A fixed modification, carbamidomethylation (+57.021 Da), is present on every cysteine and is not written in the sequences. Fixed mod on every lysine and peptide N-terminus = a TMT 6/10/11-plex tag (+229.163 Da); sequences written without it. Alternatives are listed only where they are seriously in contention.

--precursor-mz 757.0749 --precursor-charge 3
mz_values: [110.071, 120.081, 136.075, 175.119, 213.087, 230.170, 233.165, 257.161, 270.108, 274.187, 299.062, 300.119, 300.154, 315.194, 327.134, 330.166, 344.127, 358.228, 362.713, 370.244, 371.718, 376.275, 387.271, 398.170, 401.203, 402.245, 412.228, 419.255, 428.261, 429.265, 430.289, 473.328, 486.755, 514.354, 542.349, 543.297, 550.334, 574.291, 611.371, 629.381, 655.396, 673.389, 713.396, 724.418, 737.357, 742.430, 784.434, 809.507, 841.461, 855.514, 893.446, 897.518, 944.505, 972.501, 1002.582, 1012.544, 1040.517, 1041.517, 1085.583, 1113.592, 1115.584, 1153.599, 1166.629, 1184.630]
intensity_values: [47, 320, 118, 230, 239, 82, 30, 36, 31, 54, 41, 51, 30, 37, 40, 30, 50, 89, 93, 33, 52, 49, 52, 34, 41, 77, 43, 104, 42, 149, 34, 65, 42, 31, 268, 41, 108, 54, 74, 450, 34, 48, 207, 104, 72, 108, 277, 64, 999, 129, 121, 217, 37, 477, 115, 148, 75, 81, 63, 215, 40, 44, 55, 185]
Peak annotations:
- 841.461: b6
- 972.501: b7
- 629.381: b4
- 784.434: y6
- 542.349: b3
- 213.087: internal-PD
- 175.119: y1
- 897.518: y7
- 1113.592: y9
- 713.396: y5
- 1184.630: y10
- 429.265: b2
- 1012.544: y8
- 136.075: imm. Y
- 550.334: y4
- 358.228: b1
- 230.170: intact tag
- 611.371: b4-H2O
- 1085.583: b8
- 1166.629: y10-H2O
- 274.187: y2
- 387.271: y3
- 300.119: internal-SPD
- 344.127: internal-PDM
- 401.203: internal-LATD
- 327.134: internal-YY
- 944.505: a7
- 257.161: y2-NH3
- 398.170: internal-AYY
- 370.244: y3-NH3
- 514.354: a3
- 300.154: internal-DLA
- 330.166: internal-TDL
ID: QALSPDMLATDLAYYLVR [confident]
Precursor error: +0.1 ppm
Source protein: Argininosuccinate lyase (Asl, Q91YI0)
Taxon: Mus musculus
Precursor neutral mass: 2268.203 Da
Probable co-eluting peptide: VTPQSLFILFGVYGDVQR/3 at m/z 756.76, with y3 402.245, y5 574.291, b4 655.396, y6 737.357, b5 742.430, b6 855.514, y8 893.446, b7 1002.582, y9 1040.517, y10 1153.599

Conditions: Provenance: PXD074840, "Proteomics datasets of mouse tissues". Sample species: Mus musculus. Experimental condition: strain: C57BL/6N; sex: male and female mixed in TMT set. The digestion used trypsin. Spectra were recorded on Orbitrap Exploris 240 using HCD fragmentation.